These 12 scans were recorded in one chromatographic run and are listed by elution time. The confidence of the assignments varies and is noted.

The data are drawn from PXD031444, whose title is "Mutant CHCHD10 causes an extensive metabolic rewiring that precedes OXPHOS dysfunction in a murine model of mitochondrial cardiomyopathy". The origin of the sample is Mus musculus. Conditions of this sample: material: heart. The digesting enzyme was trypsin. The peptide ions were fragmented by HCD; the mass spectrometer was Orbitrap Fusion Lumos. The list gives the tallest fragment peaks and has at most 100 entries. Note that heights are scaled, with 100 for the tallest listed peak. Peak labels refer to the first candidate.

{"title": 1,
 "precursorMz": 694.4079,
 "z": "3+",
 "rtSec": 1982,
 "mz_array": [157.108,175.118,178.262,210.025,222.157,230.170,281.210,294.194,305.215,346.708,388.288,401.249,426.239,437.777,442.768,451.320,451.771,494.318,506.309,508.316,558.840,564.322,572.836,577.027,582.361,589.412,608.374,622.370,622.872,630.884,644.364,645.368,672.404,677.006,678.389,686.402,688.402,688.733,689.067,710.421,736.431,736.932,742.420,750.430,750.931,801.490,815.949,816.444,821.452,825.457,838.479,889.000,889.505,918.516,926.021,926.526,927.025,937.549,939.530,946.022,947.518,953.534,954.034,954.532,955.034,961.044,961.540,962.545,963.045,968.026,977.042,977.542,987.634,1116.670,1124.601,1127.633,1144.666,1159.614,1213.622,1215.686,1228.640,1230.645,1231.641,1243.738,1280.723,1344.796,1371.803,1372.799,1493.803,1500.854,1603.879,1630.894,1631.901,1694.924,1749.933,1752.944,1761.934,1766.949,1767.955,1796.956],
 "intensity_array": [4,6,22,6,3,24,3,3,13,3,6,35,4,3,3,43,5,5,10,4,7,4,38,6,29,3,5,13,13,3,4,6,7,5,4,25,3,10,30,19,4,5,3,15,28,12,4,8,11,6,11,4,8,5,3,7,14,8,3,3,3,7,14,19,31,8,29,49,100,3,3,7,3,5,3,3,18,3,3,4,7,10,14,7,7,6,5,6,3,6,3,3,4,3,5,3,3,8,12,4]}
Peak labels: intact tag (305.215), b4^2 (401.249), b5-18^2 (442.768), y1 (451.320), b5^2 (451.771), b6^2 (508.316), b7-17^2 (564.322), b7^2 (572.836), y2 (582.361), b2 (589.412), b8^2 (622.370), b8^2 M+1 (622.872), b9^2 (686.402), precursor-18^3 (688.402), precursor-17^3 (688.733), y3 (710.421), b10^2 (750.430), b4 (801.490), b11^2 (815.949), b11^2 M+1 (816.444), y4-17 (821.452), y4 (838.479), y5 (937.549), a7 (1116.670), b7-17 (1127.633), b7 (1144.666), b8 (1243.738), y8 (1280.723), b9 (1371.803), b9 M+1 (1372.799), b11 (1630.894), b11 M+1 (1631.901)
First choice: RK[TMTpro]PDTIEVQQMK[TMTpro] (99%)
PTMs: a TMTpro tag on K2 and a TMTpro tag on K12 | Error: +2.8 ppm | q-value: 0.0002 | Stretches of unproven order: R1-K2, P3-D4

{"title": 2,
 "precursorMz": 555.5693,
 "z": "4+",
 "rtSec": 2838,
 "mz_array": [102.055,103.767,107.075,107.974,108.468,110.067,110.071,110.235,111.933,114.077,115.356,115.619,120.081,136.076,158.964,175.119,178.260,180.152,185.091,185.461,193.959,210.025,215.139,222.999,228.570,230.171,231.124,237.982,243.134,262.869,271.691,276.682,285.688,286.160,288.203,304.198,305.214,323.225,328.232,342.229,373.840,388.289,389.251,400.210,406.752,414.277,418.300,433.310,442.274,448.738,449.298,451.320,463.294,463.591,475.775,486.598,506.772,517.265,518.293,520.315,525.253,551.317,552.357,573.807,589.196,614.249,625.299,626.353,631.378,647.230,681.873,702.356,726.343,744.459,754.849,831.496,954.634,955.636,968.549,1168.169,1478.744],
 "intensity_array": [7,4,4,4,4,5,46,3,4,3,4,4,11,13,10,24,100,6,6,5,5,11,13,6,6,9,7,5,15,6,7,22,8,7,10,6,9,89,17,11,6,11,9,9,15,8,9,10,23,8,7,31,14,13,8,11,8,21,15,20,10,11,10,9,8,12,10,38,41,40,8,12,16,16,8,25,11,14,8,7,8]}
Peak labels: imm E (102.055), imm H (110.071), y1 (175.119), b2-18^2 (276.682), b2^2 (285.688), y2 (288.203), intact tag (305.214), b3^2 (342.229), y3 (389.251), b4^2 (406.752), b1 (433.310), b5^2 (463.294), b9^3 (463.591), y8-18^2 (475.775), y4 (518.293), b6^2 (520.315), precursor-17^4 (551.317), b2-18 (552.357), b8^2 (626.353), y5 (631.378), y6 (744.459), y7 (831.496), y8 (968.549)
First choice: [TMTpro]-KHLEINPDHSIIETLR (95%)
PTMs: a TMTpro tag on the N-terminus | Error: +3.9 ppm | Source protein: Heat shock protein HSP 90-alpha (Hsp90aa1, P07901) | Location: 633-648 | Stretches of unproven order: P7-D8

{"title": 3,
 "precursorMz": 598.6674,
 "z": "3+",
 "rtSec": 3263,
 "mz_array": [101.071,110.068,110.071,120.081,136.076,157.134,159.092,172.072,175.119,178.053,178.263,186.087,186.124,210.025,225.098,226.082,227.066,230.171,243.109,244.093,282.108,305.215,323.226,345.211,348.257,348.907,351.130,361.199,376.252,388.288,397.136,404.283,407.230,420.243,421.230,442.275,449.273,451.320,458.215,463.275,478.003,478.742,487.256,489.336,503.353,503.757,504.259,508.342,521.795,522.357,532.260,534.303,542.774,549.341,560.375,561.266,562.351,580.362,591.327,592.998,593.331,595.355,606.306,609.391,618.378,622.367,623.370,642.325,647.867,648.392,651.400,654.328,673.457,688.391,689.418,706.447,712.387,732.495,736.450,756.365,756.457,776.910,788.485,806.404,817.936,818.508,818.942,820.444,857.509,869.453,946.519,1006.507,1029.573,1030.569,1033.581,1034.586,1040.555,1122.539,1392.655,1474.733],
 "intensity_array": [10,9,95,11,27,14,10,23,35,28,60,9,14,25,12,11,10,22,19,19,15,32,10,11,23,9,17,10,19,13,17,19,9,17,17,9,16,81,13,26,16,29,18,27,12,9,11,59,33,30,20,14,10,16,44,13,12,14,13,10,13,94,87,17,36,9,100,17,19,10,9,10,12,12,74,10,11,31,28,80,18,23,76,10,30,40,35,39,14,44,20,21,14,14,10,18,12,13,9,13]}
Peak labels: imm Q (101.071), imm H (110.071), y1 (175.119), intact tag (305.215), a1 (348.257), b1 (376.252), b6^2 (463.275), b2 (489.336), y8^2 (503.757), b3 (560.375), y9^2 (561.266), y5 (642.325), b4 (673.457), y6 (756.365), b5 (788.485), y7 (869.453), y8 (1006.507)
First choice: [TMTpro]-ALAIDHLNED[Dehydrated]QLR (55%); or [TMTpro]-ALAIDHLNE[Dehydrated]DQLR (30%)
Same sequence; the site is what is uncertain.
Source protein: Troponin T, cardiac muscle (Tnnt2, P50752) | Location: 231-243

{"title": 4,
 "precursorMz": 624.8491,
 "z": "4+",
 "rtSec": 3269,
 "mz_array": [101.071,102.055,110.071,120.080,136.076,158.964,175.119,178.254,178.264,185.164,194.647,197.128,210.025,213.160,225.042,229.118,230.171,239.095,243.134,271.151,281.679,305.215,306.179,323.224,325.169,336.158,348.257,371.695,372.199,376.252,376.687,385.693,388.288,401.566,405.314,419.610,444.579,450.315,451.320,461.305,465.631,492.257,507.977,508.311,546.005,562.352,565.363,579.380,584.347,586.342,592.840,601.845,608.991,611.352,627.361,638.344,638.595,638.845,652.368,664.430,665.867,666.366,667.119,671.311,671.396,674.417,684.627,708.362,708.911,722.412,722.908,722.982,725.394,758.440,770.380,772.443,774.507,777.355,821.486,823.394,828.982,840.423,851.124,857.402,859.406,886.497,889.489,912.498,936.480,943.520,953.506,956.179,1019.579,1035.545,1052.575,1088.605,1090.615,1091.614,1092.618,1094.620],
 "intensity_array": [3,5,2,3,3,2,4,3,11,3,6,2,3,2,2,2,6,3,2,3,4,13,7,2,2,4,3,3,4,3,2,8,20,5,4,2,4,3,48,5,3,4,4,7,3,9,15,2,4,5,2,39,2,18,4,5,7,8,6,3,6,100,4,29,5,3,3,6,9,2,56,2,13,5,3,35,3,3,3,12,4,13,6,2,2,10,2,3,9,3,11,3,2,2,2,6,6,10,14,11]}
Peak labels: imm E (102.055), internal LV-28 (185.164), internal LV (213.160), internal LD (229.118), internal EL (243.134), b2 (271.151), intact tag (305.215), y2^2 (306.179), b6^2 (336.158), b3 (372.199), b7-18^2 (376.687), b7^2 (385.693), b8^3 (401.566), b9^3 (444.579), y1 (451.320), internal K[TMTpro]E (562.352), b8-18^2 (592.840), b8^2 (601.845), y2 (611.352), y8-18^2 (638.845), b9^2 (666.366), b6 (671.311), y3-17 (708.362), b10^2 (722.908), y3 (725.394), b7 (770.380), b11^2 (772.443), internal VK[TMTpro]EL (774.507), y4-17 (823.394), b12^2 (828.982), y4 (840.423), b13^2 (886.497), y5-17 (936.480), b14^2 (943.520), y5 (953.506), y6-17 (1035.545), y6 (1052.575)
First choice: NRTPSDVK[TMTpro]ELVLDNC[Carbamidomethyl]K[TMTpro] (99%)
PTMs: a TMTpro tag on K8, carbamidomethylation on C15 and a TMTpro tag on K16 | Error: +0.4 ppm | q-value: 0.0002 | Source protein: Acidic leucine-rich nuclear phosphoprotein 32 family member A (Anp32a, O35381) | Location: 13-28 | Stretches of unproven order: N1-R2, P4-D6

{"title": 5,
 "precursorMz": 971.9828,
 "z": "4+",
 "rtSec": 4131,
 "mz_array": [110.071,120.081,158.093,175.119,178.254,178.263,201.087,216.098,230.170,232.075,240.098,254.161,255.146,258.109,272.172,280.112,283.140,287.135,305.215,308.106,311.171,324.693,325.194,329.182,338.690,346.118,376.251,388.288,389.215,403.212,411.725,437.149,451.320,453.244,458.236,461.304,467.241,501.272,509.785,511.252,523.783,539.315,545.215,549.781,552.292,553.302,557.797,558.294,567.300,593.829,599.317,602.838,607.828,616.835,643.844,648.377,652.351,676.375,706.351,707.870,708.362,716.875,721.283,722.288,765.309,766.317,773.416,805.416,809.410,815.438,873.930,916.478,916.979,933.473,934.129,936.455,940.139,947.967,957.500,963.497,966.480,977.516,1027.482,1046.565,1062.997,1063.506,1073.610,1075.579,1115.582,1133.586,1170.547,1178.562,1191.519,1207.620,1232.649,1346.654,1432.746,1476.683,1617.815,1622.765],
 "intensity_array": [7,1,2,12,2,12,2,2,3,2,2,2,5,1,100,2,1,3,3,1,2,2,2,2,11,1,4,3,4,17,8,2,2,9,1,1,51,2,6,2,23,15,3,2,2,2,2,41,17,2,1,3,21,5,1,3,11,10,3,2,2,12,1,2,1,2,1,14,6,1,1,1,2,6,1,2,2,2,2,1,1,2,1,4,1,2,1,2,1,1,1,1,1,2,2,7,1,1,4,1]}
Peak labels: imm H (110.071), imm F (120.081), y1-17 (158.093), y1 (175.119), internal AE (201.087), internal TN (216.098), internal AC[Carbamidomethyl] (232.075), internal EQ-18 (240.098), y2-18 (254.161), y2-17 (255.146), internal EQ (258.109), y2 (272.172), internal C[Carbamidomethyl]F-28 (280.112), internal PAN (283.140), internal TNA (287.135), intact tag (305.215), internal C[Carbamidomethyl]F (308.106), internal QLS-18 (311.171), internal QLS (329.182), b3^2 (338.690), internal NAC[Carbamidomethyl] (346.118), b1 (376.251), b4^2 (403.212), internal C[Carbamidomethyl]FE (437.149), b5-18^2 (458.236), b5^2 (467.241), b6^2 (523.783), b2 (539.315), b7-18^2 (558.294), b7^2 (567.300), b8-18^2 (607.828), b8^2 (616.835), b9-17^2 (643.844), a3 (648.377), b9^2 (652.351), b3 (676.375), b10-18^2 (707.870), b10-17^2 (708.362), b10^2 (716.875), b11^2 (773.416), b4 (805.416), y11^2 (809.410), y12^2 (873.930), b14^2 (916.478), b14^2 M+1 (916.979), b5 (933.473), y14^2 (1027.482), b6 (1046.565), y15^2 (1062.997), y15^2 M+1 (1063.506), b7-18 (1115.582), b7 (1133.586), y17^2 (1170.547), y7 (1207.620), b8 (1232.649), b10 (1432.746), y11 (1617.815)
First choice: [TMTpro]-AYHEQLSVAEITNAC[Carbamidomethyl]FEPANQM[Oxidation]VK[TMTpro]C[Carbamidomethyl]D[Dehydrated]PR (85%); or other (15%)
PTMs: a TMTpro tag on the N-terminus, carbamidomethylation on C15, oxidation on M22, a TMTpro tag on K24, carbamidomethylation on C25 and dehydration on D26 | Error: +2.1 ppm | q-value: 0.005 | Stretches of unproven order: T12-N13, C15-F16, P18-Q21, M22-D26

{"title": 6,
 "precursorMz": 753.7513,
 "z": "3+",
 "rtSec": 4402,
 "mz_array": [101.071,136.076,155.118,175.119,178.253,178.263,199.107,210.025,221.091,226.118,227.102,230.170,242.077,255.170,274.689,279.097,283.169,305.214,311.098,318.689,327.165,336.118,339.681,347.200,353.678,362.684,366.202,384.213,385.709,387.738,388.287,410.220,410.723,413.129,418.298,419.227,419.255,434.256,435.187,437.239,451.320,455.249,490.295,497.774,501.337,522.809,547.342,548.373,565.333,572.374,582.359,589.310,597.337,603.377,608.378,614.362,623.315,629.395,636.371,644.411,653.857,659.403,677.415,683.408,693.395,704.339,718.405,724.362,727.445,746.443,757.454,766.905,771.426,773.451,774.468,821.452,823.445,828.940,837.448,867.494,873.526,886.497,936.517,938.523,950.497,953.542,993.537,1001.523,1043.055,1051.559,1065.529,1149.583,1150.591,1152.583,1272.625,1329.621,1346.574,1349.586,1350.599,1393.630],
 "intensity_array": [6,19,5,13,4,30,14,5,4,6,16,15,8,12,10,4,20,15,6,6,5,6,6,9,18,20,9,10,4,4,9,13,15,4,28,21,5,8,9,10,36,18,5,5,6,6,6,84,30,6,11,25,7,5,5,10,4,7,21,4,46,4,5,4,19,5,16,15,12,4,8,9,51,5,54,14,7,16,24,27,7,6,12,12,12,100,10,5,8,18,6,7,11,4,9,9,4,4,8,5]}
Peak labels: imm Q (101.071), y1 (175.119), intact tag (305.214), internal PQT (327.165), b1 (419.255), internal PEIP (437.239), b2 (490.295), b7^2 (522.809), y5-17 (597.337), b3 (603.377), y5 (614.362), b9^2 (653.857), b4 (718.405), y6 (727.445), b11^2 (766.905), y13^2 (771.426), b12^2 (823.445), y14^2 (828.940), y8-17 (936.517), y8 (953.542)
First choice: [TMTpro]-NALN[Deamidated]GIRFDPEIPQTLR (99%)
PTMs: a TMTpro tag on the N-terminus and deamidation on N4 | Error: -1.0 ppm | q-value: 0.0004 | Source protein: RNA-binding protein with multiple splicing (Rbpms, Q9WVB0) | Location: 79-95 | Stretches of unproven order: G5-R7, F8-D9, P10-E11, P13-L16

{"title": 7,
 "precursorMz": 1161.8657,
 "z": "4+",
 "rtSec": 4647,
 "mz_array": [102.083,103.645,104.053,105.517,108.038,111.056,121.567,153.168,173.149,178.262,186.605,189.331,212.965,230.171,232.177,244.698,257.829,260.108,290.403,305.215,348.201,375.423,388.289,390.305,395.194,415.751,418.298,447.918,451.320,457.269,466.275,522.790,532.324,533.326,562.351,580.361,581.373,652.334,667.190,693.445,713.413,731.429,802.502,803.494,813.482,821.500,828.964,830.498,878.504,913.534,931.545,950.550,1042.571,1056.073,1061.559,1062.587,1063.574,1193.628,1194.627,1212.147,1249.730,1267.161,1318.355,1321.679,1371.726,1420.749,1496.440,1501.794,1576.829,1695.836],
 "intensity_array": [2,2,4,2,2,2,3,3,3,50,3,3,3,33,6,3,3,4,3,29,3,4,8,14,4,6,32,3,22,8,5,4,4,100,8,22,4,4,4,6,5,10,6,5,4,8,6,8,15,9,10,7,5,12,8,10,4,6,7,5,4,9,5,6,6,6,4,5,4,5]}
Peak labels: imm M (104.053), internal MQ (260.108), intact tag (305.215), a1 (390.305), b1 (418.298), y1 (451.320), b2 (533.326), y2-18 (562.351), y2 (580.361), y3 (693.445), b4-18 (713.413), b4 (731.429), a5 (802.502), y4-18 (803.494), y4 (821.500), y9^2 (828.964), b5 (830.498), y10^2 (878.504), b6-18 (913.534), b6 (931.545), y5 (950.550), b13^2 (1056.073), b7 (1062.587), b8 (1193.628), y23^3 (1194.627), y17^2 (1267.161), b9 (1321.679), b10 (1420.749)
First choice: [TMTpro]-IDPTVTMMQVEEK[TMTpro]PDVTYSDVGGC[Carbamidomethyl]K[TMTpro]EQIEK[TMTpro] as its M+1 isotope (99%)
PTMs: a TMTpro tag on the N-terminus, a TMTpro tag on K13, carbamidomethylation on C24, a TMTpro tag on K25 and a TMTpro tag on K30 | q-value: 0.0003 | Source protein: 26S proteasome regulatory subunit 7 (Psmc2, P46471) | Location: 157-186 | Stretches of unproven order: P3-T4, E11-K13, P14-D20, G22-K25

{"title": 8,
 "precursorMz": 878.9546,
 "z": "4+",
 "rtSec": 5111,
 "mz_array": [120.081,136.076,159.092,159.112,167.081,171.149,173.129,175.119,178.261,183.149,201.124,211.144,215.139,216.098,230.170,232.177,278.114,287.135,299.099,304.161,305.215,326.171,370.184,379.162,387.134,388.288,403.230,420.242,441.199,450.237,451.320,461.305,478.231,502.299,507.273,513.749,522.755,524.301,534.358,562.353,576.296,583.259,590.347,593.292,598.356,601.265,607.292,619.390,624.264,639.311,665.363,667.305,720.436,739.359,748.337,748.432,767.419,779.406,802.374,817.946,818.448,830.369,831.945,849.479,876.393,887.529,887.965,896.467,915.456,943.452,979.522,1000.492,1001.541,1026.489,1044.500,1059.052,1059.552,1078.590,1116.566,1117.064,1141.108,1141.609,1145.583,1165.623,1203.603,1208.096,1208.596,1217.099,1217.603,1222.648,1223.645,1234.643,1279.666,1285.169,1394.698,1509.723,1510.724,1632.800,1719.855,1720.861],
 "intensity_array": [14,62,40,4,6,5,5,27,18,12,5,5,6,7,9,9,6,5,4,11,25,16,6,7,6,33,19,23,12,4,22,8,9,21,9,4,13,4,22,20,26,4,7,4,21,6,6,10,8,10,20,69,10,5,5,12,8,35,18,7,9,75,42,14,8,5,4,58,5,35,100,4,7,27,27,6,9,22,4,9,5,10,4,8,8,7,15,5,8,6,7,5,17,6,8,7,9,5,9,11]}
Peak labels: imm Y (136.076), imm W (159.092), internal VT-28 (173.129), y1 (175.119), internal PL-28 (183.149), internal VT (201.124), internal PL (211.144), internal LT (215.139), internal TN (216.098), internal NY (278.114), y2-17 (287.135), y2 (304.161), intact tag (305.215), internal PLD (326.171), internal TNY (379.162), y3 (403.230), b1 (420.242), internal PLDD (441.199), internal VTNY (478.231), y4 (502.299), b2 (507.273), internal K[TMTpro]E-28 (534.358), internal K[TMTpro]E (562.353), internal WK[TMTpro] (619.390), a3 (639.311), y5 (665.363), b3 (667.305), internal TWK[TMTpro] (720.436), internal WK[TMTpro]E (748.432), y6 (779.406), a4 (802.374), b4 (830.369), b8^2 (831.945), internal TWK[TMTpro]E (849.479), b9^2 (896.467), a5 (915.456), b5 (943.452), y8 (979.522), b11^2 (1001.541), b6-18 (1026.489), b6 (1044.500), b12^2 (1059.052), b12^2 M+1 (1059.552), y9 (1078.590), b13^2 (1116.566), b13^2 M+1 (1117.064), y18^2 (1141.108), y18^2 M+1 (1141.609), y10 (1165.623), b16-18^2 (1208.096), b16-17^2 (1208.596), b16^2 (1217.099), b16^2 M+1 (1217.603), y11 (1222.648), y11 M+1 (1223.645), y12 (1279.666), y13 (1394.698), y14 (1509.723), y14 M+1 (1510.724), y16 (1719.855), y16 M+1 (1720.861)
First choice: [TMTpro]-DSC[Carbamidomethyl]YLTWK[TMTpro]EPLDDGGSVVTNYVVER as its M+2 isotope (99%)
PTMs: a TMTpro tag on the N-terminus, carbamidomethylation on C3 and a TMTpro tag on K8 | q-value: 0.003 | Source protein: Titin (Ttn, A2ASS6) | Location: 19113-19137 | Stretches of unproven order: P10-L11, V18-T19

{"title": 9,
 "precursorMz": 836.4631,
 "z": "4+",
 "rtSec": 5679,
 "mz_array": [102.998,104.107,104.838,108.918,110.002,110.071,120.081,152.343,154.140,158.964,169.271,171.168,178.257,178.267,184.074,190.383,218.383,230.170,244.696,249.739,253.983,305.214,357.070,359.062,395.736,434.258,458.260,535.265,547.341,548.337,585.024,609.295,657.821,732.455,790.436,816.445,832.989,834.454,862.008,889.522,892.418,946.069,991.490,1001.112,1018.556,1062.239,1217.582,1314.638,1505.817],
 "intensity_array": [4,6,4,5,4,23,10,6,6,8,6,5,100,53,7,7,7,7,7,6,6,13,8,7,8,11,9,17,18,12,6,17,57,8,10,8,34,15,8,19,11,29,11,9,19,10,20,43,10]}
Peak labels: imm H (110.071), intact tag (305.214), b1 (434.258), y4 (535.265), b2 (547.341), internal K[TMTpro]D (548.337), y10^2 (609.295), y11^2 (657.821), internal IAK[TMTpro]D (732.455), b5-18 (816.445), b10^2 (832.989), b5 (834.454), b11^2 (889.522), y7 (892.418), b12^2 (946.069), y8 (991.490), y10 (1217.582), y11 (1314.638)
First choice: [TMTpro]-ELAESVIAK[TMTpro]DILHPPEVELDVTC[Carbamidomethyl]R as its M+1 isotope (90%)
PTMs: a TMTpro tag on the N-terminus, a TMTpro tag on K9 and carbamidomethylation on C23 | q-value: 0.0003 | Source protein: Titin (Ttn, A2ASS6) | Location: 19681-19704 | Stretches of unproven order: A3-S5, V6-D10, P15-E16, E18-D20, V21-R24

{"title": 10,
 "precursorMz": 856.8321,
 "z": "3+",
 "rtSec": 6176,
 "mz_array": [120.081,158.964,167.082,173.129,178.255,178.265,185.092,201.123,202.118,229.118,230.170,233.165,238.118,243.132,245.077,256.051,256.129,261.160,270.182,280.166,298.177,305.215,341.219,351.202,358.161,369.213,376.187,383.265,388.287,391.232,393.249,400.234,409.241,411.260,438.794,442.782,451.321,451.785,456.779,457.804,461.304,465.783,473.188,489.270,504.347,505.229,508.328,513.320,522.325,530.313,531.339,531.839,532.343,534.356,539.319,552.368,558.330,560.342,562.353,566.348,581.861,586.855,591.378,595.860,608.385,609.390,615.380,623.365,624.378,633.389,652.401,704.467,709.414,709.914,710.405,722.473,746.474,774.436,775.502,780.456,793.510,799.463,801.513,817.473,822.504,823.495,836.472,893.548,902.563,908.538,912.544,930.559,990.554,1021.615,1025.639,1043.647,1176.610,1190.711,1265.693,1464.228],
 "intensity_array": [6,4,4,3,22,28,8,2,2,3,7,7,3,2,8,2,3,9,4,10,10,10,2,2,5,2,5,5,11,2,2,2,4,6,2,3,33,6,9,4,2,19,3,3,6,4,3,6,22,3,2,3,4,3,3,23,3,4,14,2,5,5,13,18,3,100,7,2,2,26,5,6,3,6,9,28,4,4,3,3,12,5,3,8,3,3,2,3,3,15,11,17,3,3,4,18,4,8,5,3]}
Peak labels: imm F (120.081), internal PS-18 (167.082), internal SI-28 (173.129), internal PS (185.092), internal SI (201.123), internal ID (229.118), internal IF-28 (233.165), internal APS-18 (238.118), internal EL (243.132), internal DE (245.077), internal APS (256.129), internal IF (261.160), internal PSI-18 (280.166), internal PSI (298.177), intact tag (305.215), internal IDE (358.161), internal APSI (369.213), internal FID (376.187), b5-18^2 (400.234), b5^2 (409.241), internal PSII (411.260), y1 (451.321), b6-18^2 (456.779), b6^2 (465.783), internal DELD (473.188), internal IFID (489.270), internal K[TMTpro]A (504.347), internal FIDE (505.229), b7-18^2 (513.320), b7^2 (522.325), a2 (534.356), y2 (552.368), internal PSIIF (558.330), b2 (562.353), b8-18^2 (586.855), y3-18 (591.378), b8^2 (595.860), y3 (609.390), b3-18 (615.380), b3 (633.389), b9^2 (652.401), y4-18 (704.467), b10^2 (709.914), y4 (722.473), b11^2 (774.436), y5-18 (775.502), y5 (793.510), b5-18 (799.463), b5 (817.473), a6 (902.563), y6 (908.538), b6-18 (912.544), b6 (930.559), y7 (1021.615), b7-18 (1025.639), b7 (1043.647), b8 (1190.711), y9 (1265.693)
First choice: EK[TMTpro]APSIIFIDELDAIGTK[TMTpro] (90%); or K[TMTpro]EAPSIIFIDELDAIGTK[TMTpro] (10%)
These differ by one swap of neighbours.
PTMs: a TMTpro tag on K2 and a TMTpro tag on K18 | Error: +1.4 ppm | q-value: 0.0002 | Source protein: 26S proteasome regulatory subunit 6A (Psmc3, O88685) | Location: 280-297 | Stretches of unproven order: E1-K2, P4-S5

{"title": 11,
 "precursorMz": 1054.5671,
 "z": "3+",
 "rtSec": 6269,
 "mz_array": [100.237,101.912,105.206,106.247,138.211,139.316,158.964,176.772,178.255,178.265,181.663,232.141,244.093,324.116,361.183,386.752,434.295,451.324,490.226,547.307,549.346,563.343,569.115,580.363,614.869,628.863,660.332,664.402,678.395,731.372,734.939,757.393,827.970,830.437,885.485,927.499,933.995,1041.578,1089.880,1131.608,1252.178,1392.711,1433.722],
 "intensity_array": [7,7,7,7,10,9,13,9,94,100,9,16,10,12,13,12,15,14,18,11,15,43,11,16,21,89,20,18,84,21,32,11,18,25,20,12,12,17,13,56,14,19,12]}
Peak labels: y2 (232.141), y3 (361.183), y4 (490.226), b5^2 (563.343), b6^2 (628.863), y6 (660.332), b7^2 (678.395), y7 (731.372), b8^2 (734.939), b10^2 (827.970), y8 (830.437), b11^2 (885.485), b12-17^2 (933.995), y11 (1131.608), y13 (1392.711)
First choice: [TMTpro]-K[TMTpro]TASEMVLADDNFSTIVAAVEEGR (90%)
PTMs: a TMTpro tag on the N-terminus and a TMTpro tag on K1 | Error: +7.1 ppm | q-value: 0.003 | Stretches of unproven order: K1-E5, A9-D10, N12-F13, S14-I16, A19-V20, G23-R24

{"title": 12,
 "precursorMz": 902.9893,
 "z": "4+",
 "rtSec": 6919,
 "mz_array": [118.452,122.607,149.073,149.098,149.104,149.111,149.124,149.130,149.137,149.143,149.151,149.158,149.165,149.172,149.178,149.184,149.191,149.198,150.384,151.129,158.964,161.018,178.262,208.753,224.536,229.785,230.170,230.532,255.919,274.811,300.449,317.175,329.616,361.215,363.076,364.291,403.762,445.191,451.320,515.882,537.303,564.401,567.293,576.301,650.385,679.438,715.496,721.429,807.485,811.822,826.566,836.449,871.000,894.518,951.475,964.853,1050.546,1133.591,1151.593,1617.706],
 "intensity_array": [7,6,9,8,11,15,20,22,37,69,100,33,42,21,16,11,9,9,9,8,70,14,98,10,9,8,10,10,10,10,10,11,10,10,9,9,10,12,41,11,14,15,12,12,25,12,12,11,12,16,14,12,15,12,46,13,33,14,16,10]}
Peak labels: internal TLDD (445.191), y1 (451.320), b2 (537.303), y2 (564.401), b3 (650.385), y3 (679.438), b4 (721.429), y5 (807.485), b5 (836.449), y11^2 (871.000), y6 (894.518), b6 (951.475), b7 (1050.546), b8-18 (1133.591), b8 (1151.593)
First choice: [TMTpro]-MTLADDVTLDDLIM[Oxidation]AK[TMTpro]DDLSGADIK[TMTpro] as its M+1 isotope (99%)
PTMs: a TMTpro tag on the N-terminus, oxidation on M14, a TMTpro tag on K16 and a TMTpro tag on K25 | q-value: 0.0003 | Source protein: 26S proteasome regulatory subunit 4 (Psmc1, P62192) | Location: 372-396 | Stretches of unproven order: M1-T2, L9-M14, A15-L19, G21-A22